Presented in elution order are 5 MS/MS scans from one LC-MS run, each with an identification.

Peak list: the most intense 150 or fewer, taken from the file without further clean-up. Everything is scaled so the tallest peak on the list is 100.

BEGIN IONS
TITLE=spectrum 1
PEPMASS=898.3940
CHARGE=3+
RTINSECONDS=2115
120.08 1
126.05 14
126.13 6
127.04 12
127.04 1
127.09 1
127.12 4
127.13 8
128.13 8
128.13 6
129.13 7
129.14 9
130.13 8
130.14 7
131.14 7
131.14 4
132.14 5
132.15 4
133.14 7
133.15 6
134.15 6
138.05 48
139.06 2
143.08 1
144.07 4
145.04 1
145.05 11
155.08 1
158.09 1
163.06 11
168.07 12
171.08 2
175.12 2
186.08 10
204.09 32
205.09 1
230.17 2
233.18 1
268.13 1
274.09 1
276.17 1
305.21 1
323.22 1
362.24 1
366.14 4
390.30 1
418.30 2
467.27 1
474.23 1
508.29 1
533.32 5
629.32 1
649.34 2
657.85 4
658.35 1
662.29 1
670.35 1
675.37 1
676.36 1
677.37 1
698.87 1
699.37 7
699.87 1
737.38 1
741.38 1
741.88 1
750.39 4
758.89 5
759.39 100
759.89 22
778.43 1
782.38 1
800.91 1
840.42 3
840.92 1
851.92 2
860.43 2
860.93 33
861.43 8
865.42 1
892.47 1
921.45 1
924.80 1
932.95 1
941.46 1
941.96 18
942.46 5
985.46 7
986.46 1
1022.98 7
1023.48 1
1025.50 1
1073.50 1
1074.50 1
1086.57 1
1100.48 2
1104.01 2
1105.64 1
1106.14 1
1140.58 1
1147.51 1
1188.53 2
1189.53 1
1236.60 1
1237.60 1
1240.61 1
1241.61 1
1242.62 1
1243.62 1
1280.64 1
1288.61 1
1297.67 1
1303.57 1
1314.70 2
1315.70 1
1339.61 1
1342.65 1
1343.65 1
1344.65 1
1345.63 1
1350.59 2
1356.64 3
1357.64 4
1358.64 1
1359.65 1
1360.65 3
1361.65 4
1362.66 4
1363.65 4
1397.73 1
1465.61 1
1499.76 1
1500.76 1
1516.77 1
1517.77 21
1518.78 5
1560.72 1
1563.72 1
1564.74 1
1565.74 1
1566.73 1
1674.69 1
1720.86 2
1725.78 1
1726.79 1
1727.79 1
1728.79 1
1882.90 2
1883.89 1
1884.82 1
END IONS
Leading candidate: (+304.21)-LDGSTN(+1378.48)FTR (confidence 90%)
Calculated monoisotopic mass: 2692.1657 Da
Matched intensity: 73%
Taxon: Homo sapiens
Ions assigned:
  759.39 Y1^2
  138.05 HexNAc fragment
  860.93 Y2^2
  204.09 HexNAc
  759.89 Y1^2 M+1
  1517.77 Y1
  941.96 Y3^2
  168.07 HexNAc-2H2O
  186.08 HexNAc-H2O
  129.14 reporter ion
  127.13 reporter ion
  128.13 reporter ion
  130.13 reporter ion
  861.43 Y2^2 M+1
  131.14 reporter ion
  129.13 reporter ion
  1022.98 Y4^2
  130.14 reporter ion
  133.14 reporter ion
  126.13 reporter ion
  134.15 reporter ion
  128.13 reporter ion
  133.15 reporter ion
  533.32 b2
  942.46 Y3^2 M+1
  132.14 reporter ion
  1518.78 Y1 M+1
  131.14 reporter ion
  366.14 HexHexNAc
  127.12 reporter ion
  132.15 reporter ion
  144.07 HexNAc fragment
  657.85 Y0^2
  1882.90 Y3
  175.12 y1
  1720.86 Y2
  418.30 b1
  139.06 HexNAc fragment M+1
  1104.01 Y5^2
  1314.70 Y0
  1023.48 Y4^2 M+1
  205.09 HexNAc M+1
  305.21 intact tag
  658.35 Y0^2 M+1
  1883.89 Y3 M+1
  1315.70 Y0 M+1

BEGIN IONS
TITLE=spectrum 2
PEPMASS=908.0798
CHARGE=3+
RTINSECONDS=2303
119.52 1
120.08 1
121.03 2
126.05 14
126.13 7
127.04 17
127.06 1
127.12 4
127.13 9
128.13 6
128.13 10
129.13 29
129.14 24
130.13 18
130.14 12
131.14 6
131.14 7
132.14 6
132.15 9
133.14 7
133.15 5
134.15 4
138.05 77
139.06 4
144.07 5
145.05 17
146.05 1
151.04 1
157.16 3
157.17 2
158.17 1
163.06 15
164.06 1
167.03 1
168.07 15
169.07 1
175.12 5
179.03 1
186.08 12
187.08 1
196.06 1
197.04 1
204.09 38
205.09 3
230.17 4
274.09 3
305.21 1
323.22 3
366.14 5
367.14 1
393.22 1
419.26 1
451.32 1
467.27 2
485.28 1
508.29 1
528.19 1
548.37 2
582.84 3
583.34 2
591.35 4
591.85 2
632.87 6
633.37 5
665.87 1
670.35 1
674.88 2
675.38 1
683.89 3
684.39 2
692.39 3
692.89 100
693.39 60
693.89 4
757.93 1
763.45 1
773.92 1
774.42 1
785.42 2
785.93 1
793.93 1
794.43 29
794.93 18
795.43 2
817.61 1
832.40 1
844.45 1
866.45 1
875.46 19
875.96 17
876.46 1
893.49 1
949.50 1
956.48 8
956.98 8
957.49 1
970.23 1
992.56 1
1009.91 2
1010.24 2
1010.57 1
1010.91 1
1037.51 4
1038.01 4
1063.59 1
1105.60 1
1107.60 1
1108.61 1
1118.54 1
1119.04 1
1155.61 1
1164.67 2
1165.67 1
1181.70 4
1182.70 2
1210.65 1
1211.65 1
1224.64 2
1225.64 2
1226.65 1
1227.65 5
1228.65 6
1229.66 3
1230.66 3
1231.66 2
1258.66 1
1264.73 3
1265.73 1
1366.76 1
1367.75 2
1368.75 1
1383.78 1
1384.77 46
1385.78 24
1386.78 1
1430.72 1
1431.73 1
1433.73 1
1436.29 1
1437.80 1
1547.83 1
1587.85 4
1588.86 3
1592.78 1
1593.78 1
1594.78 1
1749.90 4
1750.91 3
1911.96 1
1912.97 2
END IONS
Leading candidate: (+304.21)-N(+1540.53)GTLVAFR (confidence 90%)
Calculated monoisotopic mass: 2721.2174 Da
Matched intensity: 78%
Taxon: Homo sapiens
Ions assigned:
  692.89 Y1^2
  138.05 HexNAc fragment
  693.39 Y1^2 M+1
  1384.77 Y1
  204.09 HexNAc
  794.43 Y2^2
  129.13 reporter ion
  129.14 reporter ion
  1385.78 Y1 M+1
  875.46 Y3^2
  130.13 reporter ion
  794.93 Y2^2 M+1
  875.96 Y3^2 M+1
  168.07 HexNAc-2H2O
  130.14 reporter ion
  186.08 HexNAc-H2O
  128.13 reporter ion
  127.13 reporter ion
  132.15 reporter ion
  956.98 Y4^2 M+1
  956.48 Y4^2
  133.14 reporter ion
  131.14 reporter ion
  126.13 reporter ion
  132.14 reporter ion
  128.13 reporter ion
  131.14 reporter ion
  366.14 HexHexNAc
  175.12 y1
  133.15 reporter ion
  144.07 HexNAc fragment
  1038.01 Y5^2 M+1
  591.35 Y0^2
  1587.85 Y2
  134.15 reporter ion
  139.06 HexNAc fragment M+1
  693.89 Y1^2 M+2
  1037.51 Y5^2
  1181.70 Y0
  1749.90 Y3
  127.12 reporter ion
  1588.86 Y2 M+1
  1750.91 Y3 M+1
  205.09 HexNAc M+1
  591.85 Y0^2 M+1
  795.43 Y2^2 M+2
  1182.70 Y0 M+1
  1912.97 Y4 M+1
  1911.96 Y4
  1386.78 Y1 M+2
  528.19 Hex2HexNAc
  393.22 y3
  876.46 Y3^2 M+2
  305.21 intact tag
  763.45 y7
  187.08 HexNAc-H2O M+1
  367.14 HexHexNAc M+1
  957.49 Y4^2 M+2
  169.07 HexNAc-2H2O M+1

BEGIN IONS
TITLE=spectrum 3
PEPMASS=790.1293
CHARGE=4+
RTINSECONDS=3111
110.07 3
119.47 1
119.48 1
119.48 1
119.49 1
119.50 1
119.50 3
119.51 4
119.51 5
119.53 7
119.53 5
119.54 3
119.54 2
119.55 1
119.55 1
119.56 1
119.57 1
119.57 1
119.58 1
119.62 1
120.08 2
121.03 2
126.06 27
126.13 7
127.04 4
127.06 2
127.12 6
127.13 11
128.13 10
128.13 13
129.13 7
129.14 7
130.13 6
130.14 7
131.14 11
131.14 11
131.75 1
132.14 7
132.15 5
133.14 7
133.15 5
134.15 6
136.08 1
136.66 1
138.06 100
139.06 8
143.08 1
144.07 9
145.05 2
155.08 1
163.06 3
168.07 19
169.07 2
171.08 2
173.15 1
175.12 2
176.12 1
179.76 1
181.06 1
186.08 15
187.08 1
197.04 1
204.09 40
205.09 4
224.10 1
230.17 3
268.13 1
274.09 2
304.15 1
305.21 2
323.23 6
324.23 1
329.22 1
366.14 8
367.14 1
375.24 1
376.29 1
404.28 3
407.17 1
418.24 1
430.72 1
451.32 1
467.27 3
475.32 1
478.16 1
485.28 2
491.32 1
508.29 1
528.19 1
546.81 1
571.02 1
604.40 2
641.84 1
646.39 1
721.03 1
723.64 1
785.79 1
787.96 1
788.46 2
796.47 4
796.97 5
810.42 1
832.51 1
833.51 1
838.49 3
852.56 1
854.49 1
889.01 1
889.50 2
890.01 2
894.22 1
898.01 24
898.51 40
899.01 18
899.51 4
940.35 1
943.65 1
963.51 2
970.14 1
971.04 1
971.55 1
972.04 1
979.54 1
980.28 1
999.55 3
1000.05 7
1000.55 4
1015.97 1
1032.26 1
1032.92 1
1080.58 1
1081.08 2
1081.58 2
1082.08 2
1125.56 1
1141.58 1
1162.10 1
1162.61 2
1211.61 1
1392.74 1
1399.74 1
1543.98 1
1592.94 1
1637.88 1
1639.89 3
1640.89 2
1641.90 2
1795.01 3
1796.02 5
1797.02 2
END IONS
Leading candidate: (+304.21)-VSLLDN(+1565.56)GTLTVR (confidence 90%)
Calculated monoisotopic mass: 3156.4867 Da
Matched intensity: 73%
Taxon: Homo sapiens
Ions assigned:
  138.06 HexNAc fragment
  898.51 Y1^2 M+1
  204.09 HexNAc
  898.01 Y1^2
  168.07 HexNAc-2H2O
  899.01 Y1^2 M+2
  186.08 HexNAc-H2O
  128.13 reporter ion
  127.13 reporter ion
  131.14 reporter ion
  131.14 reporter ion
  128.13 reporter ion
  144.07 HexNAc fragment
  139.06 HexNAc fragment M+1
  366.14 HexHexNAc
  130.14 reporter ion
  1000.05 Y2^2 M+1
  126.13 reporter ion
  129.13 reporter ion
  129.14 reporter ion
  133.14 reporter ion
  132.14 reporter ion
  127.12 reporter ion
  130.13 reporter ion
  134.15 reporter ion
  133.15 reporter ion
  132.15 reporter ion
  1796.02 Y1 M+1
  796.97 Y0^2 M+1
  1000.55 Y2^2 M+2
  796.47 Y0^2
  205.09 HexNAc M+1
  899.51 Y1^2 M+3
  999.55 Y2^2
  404.28 b1
  1795.01 Y1
  175.12 y1
  1081.08 Y3^2 M+1
  1081.58 Y3^2 M+2
  1082.08 Y3^2 M+3
  169.07 HexNAc-2H2O M+1
  604.40 b3
  305.21 intact tag
  1797.02 Y1 M+2
  832.51 b5
  187.08 HexNAc-H2O M+1
  646.39 y6
  491.32 b2
  1080.58 Y3^2
  971.04 Y1+Fuc^2
  367.14 HexHexNAc M+1
  971.55 Y1+Fuc^2 M+1
  972.04 Y1+Fuc^2 M+2

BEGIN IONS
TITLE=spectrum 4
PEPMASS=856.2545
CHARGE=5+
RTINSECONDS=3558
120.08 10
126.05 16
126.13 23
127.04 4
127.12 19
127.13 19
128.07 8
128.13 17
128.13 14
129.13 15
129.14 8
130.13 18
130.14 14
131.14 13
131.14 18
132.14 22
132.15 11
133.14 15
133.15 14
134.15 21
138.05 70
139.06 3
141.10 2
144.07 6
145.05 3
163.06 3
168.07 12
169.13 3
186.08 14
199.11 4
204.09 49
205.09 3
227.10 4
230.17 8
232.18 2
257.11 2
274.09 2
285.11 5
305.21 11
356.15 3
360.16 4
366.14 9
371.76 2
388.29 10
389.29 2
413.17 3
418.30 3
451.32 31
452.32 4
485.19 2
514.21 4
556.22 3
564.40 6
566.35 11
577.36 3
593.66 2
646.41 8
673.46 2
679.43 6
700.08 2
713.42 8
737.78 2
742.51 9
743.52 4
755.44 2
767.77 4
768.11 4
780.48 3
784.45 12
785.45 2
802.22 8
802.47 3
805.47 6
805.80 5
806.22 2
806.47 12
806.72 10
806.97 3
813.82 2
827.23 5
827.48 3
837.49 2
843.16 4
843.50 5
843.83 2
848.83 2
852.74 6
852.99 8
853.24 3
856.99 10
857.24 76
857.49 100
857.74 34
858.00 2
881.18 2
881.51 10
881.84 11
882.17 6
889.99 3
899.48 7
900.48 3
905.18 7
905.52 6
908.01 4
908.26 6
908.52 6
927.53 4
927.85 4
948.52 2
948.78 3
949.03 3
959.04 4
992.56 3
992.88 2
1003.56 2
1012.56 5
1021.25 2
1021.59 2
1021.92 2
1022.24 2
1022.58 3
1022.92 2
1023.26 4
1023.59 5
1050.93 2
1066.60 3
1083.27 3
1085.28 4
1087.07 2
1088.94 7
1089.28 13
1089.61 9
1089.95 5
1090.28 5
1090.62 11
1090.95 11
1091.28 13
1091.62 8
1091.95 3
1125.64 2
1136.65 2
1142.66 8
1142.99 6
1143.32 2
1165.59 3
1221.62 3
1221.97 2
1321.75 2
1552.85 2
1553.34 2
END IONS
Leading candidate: (+304.21)-LIDNN(+1054.37)K(+304.21)TEK(+304.21)EILDAFDK(+304.21) (confidence 90%)
Calculated monoisotopic mass: 4276.2354 Da
Matched intensity: 50%
Taxon: Homo sapiens
Ions assigned:
  138.05 HexNAc fragment
  204.09 HexNAc
  451.32 y1
  126.13 reporter ion
  132.14 reporter ion
  134.15 reporter ion
  127.13 reporter ion
  127.12 reporter ion
  130.13 reporter ion
  131.14 reporter ion
  128.13 reporter ion
  129.13 reporter ion
  133.14 reporter ion
  186.08 HexNAc-H2O
  130.14 reporter ion
  133.15 reporter ion
  128.13 reporter ion
  131.14 reporter ion
  806.47 Y0^4
  168.07 HexNAc-2H2O
  784.45 y4
  132.15 reporter ion
  305.21 intact tag
  566.35 y2
  120.08 immonium F
  806.72 Y0^4 M+1
  366.14 HexHexNAc
  129.14 reporter ion
  1142.66 Y1^3
  713.42 y3
  646.41 b3
  899.48 y5
  1142.99 Y1^3 M+1
  144.07 HexNAc fragment
  908.52 y10^2
  908.26 Y2^4 M+1
  1012.56 y6
  959.04 y11^2
  908.01 Y2^4
  452.32 y1 M+1
  806.97 Y0^4 M+2
  418.30 b1
  900.48 y5 M+1
  948.78 Y3^4 M+1
  205.09 HexNAc M+1
  949.03 Y3^4 M+2
  139.06 HexNAc fragment M+1
  1143.32 Y1^3 M+2
  837.49 b14^3
  948.52 Y3^4
  785.45 y4 M+1
  813.82 b13^3
  700.08 b10^3
  1125.64 y7
  737.78 b11^3

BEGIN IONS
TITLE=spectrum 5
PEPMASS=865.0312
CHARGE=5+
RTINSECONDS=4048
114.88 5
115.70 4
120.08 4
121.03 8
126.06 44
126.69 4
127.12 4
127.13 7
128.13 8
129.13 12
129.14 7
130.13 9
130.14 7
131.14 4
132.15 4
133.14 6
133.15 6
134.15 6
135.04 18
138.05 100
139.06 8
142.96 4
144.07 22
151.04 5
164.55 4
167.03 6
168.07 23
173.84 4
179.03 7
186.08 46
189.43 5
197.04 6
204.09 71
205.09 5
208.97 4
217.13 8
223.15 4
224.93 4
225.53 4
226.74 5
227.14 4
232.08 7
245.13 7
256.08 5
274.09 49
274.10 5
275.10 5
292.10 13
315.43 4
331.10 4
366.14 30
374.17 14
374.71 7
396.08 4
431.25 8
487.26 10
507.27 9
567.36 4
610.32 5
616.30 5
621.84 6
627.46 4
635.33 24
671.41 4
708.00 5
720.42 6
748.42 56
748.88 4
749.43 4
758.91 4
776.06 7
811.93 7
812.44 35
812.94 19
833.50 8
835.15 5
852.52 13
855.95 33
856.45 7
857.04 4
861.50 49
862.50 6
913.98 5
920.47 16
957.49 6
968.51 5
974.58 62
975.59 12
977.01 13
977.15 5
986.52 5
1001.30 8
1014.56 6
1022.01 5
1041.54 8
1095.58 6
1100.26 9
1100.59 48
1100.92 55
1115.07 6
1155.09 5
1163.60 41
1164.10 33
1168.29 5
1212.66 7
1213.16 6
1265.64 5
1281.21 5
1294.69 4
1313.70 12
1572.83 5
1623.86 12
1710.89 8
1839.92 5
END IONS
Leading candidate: (+304.21)-SDQLILPFELESPNVATSSDSGTRK(+304.21) with O-linked sugar of composition HexNAc2Hex2NeuAc1 (+1021.360 Da) (unlocalised) (confidence 90%)
Ions assigned:
  138.05 HexNAc fragment
  204.09 HexNAc
  974.58 b6
  748.42 b4
  1100.92 Y0^3 M+1
  274.09 NeuAc-H2O
  861.50 b5
  1100.59 Y0^3
  186.08 HexNAc-H2O
  1163.60 y19^2
  812.44 y13^2
  1164.10 y19^2 M+1
  855.95 y14^2
  366.14 HexHexNAc
  635.33 b3
  168.07 HexNAc-2H2O
  144.07 HexNAc fragment
  812.94 y13^2 M+1
  920.47 y15^2
  374.17 int PFE
  977.01 y16^2
  852.52 y5
  292.10 NeuAc
  1623.86 y13
  1313.70 y10
  129.13 reporter ion
  975.59 b6 M+1
  487.26 int LPFE
  130.13 reporter ion
  507.27 b2
  139.06 HexNAc fragment M+1
  217.13 int PF-28
  128.13 reporter ion
  1710.89 y14
  1041.54 y17^2
  833.50 a5
  129.14 reporter ion
  776.06 y19^3
  130.14 reporter ion
  127.13 reporter ion
  856.45 y14^2 M+1
  245.13 int PF
  133.15 reporter ion
  862.50 b5 M+1
  621.84 y9^2
  133.14 reporter ion
  720.42 a4
  134.15 reporter ion
  1115.07 y18^2
  616.30 int PFELE
  275.10 NeuAc-H2O M+1
  1168.29 Y1^3
  1839.92 y15
  968.51 y16-17^2
  205.09 HexNAc M+1
  127.12 reporter ion
  131.14 reporter ion
  132.15 reporter ion
  120.08 immonium F

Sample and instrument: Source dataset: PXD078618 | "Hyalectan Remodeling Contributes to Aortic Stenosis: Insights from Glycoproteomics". The sample analysed here came from Homo sapiens. Guanidine HCl extracts of valve leaflets; reduction, alkylation, trypsin/LysC digestion, C18 cleanup, TMTpro 16plex labelling, HILIC-Z glycopeptide enrichment into 16 fractions; nanoLC C18 on Orbitrap Ascend with HCD-alt-EThcD. Enzyme: trypsin. Acquisition details: instrument Orbitrap Ascend, fragmentation HCD.